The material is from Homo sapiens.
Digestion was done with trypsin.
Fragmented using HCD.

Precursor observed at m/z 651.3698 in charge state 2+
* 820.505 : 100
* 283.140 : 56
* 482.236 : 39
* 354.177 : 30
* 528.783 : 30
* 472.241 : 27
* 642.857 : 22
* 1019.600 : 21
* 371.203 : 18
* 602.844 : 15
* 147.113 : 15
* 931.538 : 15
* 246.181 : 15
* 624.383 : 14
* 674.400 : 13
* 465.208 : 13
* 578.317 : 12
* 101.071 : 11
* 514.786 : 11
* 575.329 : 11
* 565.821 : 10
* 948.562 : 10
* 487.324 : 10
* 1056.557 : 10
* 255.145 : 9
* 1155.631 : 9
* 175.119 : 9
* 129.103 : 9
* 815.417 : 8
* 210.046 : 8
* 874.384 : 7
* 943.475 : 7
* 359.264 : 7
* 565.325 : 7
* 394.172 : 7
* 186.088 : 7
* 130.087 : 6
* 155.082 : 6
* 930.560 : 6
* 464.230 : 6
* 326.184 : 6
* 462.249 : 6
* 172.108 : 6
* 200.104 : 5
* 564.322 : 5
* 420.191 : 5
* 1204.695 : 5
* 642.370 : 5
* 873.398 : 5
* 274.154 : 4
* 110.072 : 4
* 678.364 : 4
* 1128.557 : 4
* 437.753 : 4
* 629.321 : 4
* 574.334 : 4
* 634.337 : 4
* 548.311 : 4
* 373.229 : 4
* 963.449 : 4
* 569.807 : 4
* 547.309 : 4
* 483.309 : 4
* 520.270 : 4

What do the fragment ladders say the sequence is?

For precursor m/z 651.3698 and charge 2+: neutral mass 1300.725 Da.

The y-ion series, read from the C-terminus, with a start of 19.018 (water plus a proton):
y1 147.113: +128.095 = K
y2 246.181: +99.068 = V
y3 359.264: +113.083 = L/I
y4 487.324: +128.060 = Q
y5 624.383: +137.059 = H
y7 820.505: +196.122 = possibly P + V (order not shown)
y8 948.562: +128.057 = Q
y9 1019.600: +71.038 = A
Last y ion to whole peptide (MH+): 282.13 = an unassigned stretch

Start at 1.007 (a proton) and follow the b series from the N-terminus:
b2 155.082: +154.075 = possibly G + P (order not shown)
b3 283.140: +128.058 = Q
b4 354.177: +71.037 = A
b5 482.236: +128.059 = Q
b7 678.364: +196.128 = possibly P + V (order not shown)
b8 815.417: +137.053 = H
b9 943.475: +128.058 = Q
b10 1056.557: +113.082 = L/I
b11 1155.631: +99.074 = V
The gap from the last b ion to the whole peptide (MH+, less water) is 128.09, which corresponds to K

Partial sequence: (154.075 Da)QAQ(196.128 Da)HQLVK. Each L may be isoleucine.

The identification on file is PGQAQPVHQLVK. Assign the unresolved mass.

PG weighs 154.074, for the gap of 154.075.
PV weighs 196.121, for the gap of 196.128.
Its calculated mass is 1300.725 Da, and the precursor gives 1300.725.

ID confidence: very strong
Fragment assignments: y1 at 147.11 | y2 at 246.18 | y3 at 359.26 | y4 at 487.32 | y5 at 624.38 | y7 at 820.51 | y8 at 948.56 | y9 at 1019.60 | y10²⁺ at 574.33 | y11²⁺ at 602.84 | b2 at 155.08 | b3 at 283.14 | b4 at 354.18 | b5 at 482.24 | b7 at 678.36 | b8 at 815.42 | b9 at 943.48 | b9²⁺ at 472.24 | b10 at 1056.56 | b10²⁺ at 528.78 | b11 at 1155.63 | b11²⁺ at 578.32 | y1-H2O at 129.10 | y1-NH3 at 130.09 | y8-NH3 at 931.54 | y10-NH3²⁺ at 565.82 | b5-H2O at 464.23 | b5-NH3 at 465.21 | b10-NH3²⁺ at 520.27 | b11-NH3²⁺ at 569.81 | a3 at 255.15 | a4 at 326.18 | prec-H2O²⁺ at 642.37 | prec-NH3²⁺ at 642.86 | QA-CO internal at 172.11 | GQ internal at 186.09 | QA internal at 200.10 | QPVH internal at 462.25 | PVHQL internal at 575.33 | PVHQLV internal at 674.40 | Imm-Q at 101.07 | Imm-H at 110.07